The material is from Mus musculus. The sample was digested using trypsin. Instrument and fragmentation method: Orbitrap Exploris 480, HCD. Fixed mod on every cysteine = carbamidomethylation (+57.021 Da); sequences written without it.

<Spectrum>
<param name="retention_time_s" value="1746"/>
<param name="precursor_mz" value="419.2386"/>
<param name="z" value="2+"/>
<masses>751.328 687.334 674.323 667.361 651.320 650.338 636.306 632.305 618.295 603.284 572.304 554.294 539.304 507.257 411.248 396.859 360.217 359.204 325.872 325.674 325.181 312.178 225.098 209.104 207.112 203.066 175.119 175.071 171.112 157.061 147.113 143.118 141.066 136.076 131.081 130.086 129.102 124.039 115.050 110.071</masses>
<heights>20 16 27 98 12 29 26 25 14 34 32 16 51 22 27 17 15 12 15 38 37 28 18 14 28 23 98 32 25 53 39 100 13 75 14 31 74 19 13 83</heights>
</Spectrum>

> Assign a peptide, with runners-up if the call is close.
1. AVQQVHR, probability 0.98

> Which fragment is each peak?
* 110.071 = imm H
* 143.118 = a2
* 171.112 = b2
* 175.119 = y1
* 312.178 = y2
* 325.674 = y5-17^2+
* 411.248 = y3
* 539.304 = y4
* 650.338 = y5-17
* 667.361 = y5